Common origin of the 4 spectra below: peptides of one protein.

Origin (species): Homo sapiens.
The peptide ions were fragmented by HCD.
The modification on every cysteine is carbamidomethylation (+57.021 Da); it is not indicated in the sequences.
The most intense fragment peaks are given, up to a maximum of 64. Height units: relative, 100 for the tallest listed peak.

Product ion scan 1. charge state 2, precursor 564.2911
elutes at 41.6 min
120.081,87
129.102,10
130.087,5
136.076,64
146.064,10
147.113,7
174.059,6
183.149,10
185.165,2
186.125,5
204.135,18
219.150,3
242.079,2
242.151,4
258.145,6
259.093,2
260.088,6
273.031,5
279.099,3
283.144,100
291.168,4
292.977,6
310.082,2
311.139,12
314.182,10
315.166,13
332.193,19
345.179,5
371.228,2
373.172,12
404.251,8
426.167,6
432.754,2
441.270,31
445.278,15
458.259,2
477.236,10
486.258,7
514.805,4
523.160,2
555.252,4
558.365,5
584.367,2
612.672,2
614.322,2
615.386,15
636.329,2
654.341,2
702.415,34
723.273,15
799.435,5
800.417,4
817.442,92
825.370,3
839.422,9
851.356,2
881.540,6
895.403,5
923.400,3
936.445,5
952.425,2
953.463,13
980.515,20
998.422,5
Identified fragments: 120.081 (immonium F) | 129.102 (y_1-18) | 130.087 (y_1-17) | 136.076 (immonium Y) | 147.113 (y_1) | 186.125 (y_2-18) | 204.135 (y_2) | 242.079 (DSG-18 internal) | 242.151 (LQ internal) | 258.145 (SGL internal) | 260.088 (DSG internal) | 279.099 (YD internal) | 283.144 (a_2) | 311.139 (b_2) | 314.182 (y_3-18) | 315.166 (y_3-17) | 332.193 (y_3) | 371.228 (SGLL internal) | 373.172 (DSGL internal) | 426.167 (b_3) | 445.278 (y_4) | 558.365 (y_5) | 615.386 (y_6) | 702.415 (y_7) | 799.435 (y_8-18) | 800.417 (y_8-17) | 817.442 (y_8) | 980.515 (y_9)
First choice: FYDSGLLQGK, probability 0.99

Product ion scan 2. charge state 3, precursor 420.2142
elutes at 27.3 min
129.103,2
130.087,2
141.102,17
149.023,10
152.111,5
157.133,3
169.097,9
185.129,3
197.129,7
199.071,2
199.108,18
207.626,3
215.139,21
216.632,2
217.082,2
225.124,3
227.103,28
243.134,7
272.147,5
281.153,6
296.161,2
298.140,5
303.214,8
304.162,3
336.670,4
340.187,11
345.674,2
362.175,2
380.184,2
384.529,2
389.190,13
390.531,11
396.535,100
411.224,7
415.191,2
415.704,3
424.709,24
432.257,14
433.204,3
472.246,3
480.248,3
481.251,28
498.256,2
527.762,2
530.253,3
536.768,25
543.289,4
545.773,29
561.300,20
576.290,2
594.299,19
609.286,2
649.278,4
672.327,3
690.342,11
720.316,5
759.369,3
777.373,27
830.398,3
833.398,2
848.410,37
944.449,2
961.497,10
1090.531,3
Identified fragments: 129.103 (y_1-18) | 130.087 (y_1-17) | 141.102 (a_2) | 152.111 (y_2^2) | 157.133 (IA-28 internal) | 169.097 (b_2) | 185.129 (IA internal) | 199.071 (SE-18 internal) | 199.108 (PE-28 internal) | 207.626 (y_3-18^2) | 215.139 (EI-28 internal) | 216.632 (y_3^2) | 217.082 (SE internal) | 225.124 (EI-18 internal) | 227.103 (PE internal) | 243.134 (EI internal) | 272.147 (y_4-18^2) | 281.153 (y_4^2) | 298.140 (b_3) | 303.214 (y_2) | 336.670 (y_5-18^2) | 340.187 (PEI internal) | 345.674 (y_5^2) | 380.184 (y_6-18^2) | 389.190 (y_6^2) | 396.535 (y_10^3) | 411.224 (b_4) | 415.191 (EER internal) | 415.704 (y_7-18^2) | 424.709 (y_7^2) | 432.257 (y_3) | 472.246 (y_8-18^2) | 481.251 (y_8^2) | 498.256 (PEIAS internal) | 536.768 (y_9-18^2) | 543.289 (y_4-18) | 545.773 (y_9^2) | 561.300 (y_4) | 594.299 (y_10^2) | 672.327 (y_5-18) | 690.342 (y_5) | 759.369 (y_6-18) | 777.373 (y_6) | 830.398 (y_7-18) | 848.410 (y_7) | 961.497 (y_8) | 1090.531 (y_9)
First choice: APEIASEEERK, probability 0.99

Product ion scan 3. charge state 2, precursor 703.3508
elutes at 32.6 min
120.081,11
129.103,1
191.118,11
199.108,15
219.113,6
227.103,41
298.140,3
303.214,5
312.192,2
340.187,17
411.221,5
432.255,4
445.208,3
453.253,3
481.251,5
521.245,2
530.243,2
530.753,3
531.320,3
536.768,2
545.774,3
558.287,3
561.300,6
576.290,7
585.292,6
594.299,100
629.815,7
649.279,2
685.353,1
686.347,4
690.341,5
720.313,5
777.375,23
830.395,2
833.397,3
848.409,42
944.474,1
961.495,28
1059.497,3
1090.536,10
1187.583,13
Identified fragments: 120.081 (immonium F) | 129.103 (y_1-18) | 191.118 (a_2) | 199.108 (PE-28 internal) | 219.113 (b_2) | 227.103 (PE internal) | 298.140 (APE internal) | 303.214 (y_2) | 340.187 (PEI internal) | 411.221 (APEI internal) | 432.255 (y_3) | 445.208 (b_4) | 481.251 (y_8^2) | 536.768 (y_9-18^2) | 545.774 (y_9^2) | 558.287 (b_5) | 561.300 (y_4) | 585.292 (y_10-18^2) | 594.299 (y_10^2) | 629.815 (y_11^2) | 690.341 (y_5) | 777.375 (y_6) | 830.395 (y_7-18) | 848.409 (y_7) | 944.474 (y_8-17) | 961.495 (y_8) | 1090.536 (y_9) | 1187.583 (y_10)
First choice: FAPEIASEEERK, probability 0.99

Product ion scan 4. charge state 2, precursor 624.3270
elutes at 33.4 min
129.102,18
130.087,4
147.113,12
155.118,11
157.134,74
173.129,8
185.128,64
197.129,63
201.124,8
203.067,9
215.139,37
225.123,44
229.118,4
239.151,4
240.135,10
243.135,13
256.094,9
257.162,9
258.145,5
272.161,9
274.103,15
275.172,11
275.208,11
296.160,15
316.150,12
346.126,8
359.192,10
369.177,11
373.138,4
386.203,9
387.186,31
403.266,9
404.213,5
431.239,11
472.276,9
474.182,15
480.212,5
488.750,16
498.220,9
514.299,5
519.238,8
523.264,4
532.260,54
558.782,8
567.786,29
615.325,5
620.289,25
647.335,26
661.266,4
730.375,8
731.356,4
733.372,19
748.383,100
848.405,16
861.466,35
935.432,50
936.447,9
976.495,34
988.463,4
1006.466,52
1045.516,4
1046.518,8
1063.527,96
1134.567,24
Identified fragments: 129.102 (y_1-18) | 130.087 (y_1-17) | 147.113 (y_1) | 157.134 (a_2) | 185.128 (b_2) | 197.129 (IT-18 internal) | 201.124 (DI-28 internal) | 203.067 (SD internal) | 215.139 (IT internal) | 229.118 (DI internal) | 256.094 (ASD-18 internal) | 257.162 (QK internal) | 272.161 (b_3) | 274.103 (ASD internal) | 275.208 (y_2) | 316.150 (SDI internal) | 346.126 (TDE internal) | 359.192 (a_4) | 369.177 (b_4-18) | 373.138 (DEQ internal) | 386.203 (EQK internal) | 387.186 (b_4) | 403.266 (y_3) | 431.239 (y_7^2) | 474.182 (TDEQ internal) | 488.750 (y_8^2) | 514.299 (y_4-18) | 523.264 (y_9-18^2) | 558.782 (y_10-18^2) | 567.786 (y_10^2) | 615.325 (parent-18^2) | 647.335 (y_5) | 730.375 (y_6-18) | 731.356 (y_6-17) | 748.383 (y_6) | 861.466 (y_7) | 976.495 (y_8) | 1045.516 (y_9-18) | 1063.527 (y_9) | 1134.567 (y_10)
First choice: LASDITDEQKK, probability 0.99

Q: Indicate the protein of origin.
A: Ribosyldihydronicotinamide dehydrogenase [quinone] (NQO2, P16083).

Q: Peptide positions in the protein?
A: LASDITDEQKK (81-91), FYDSGLLQGK (132-141), FAPEIASEEERK (191-202), APEIASEEERK (192-202).

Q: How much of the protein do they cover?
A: They account for 33 of the protein's 231 residues (14%).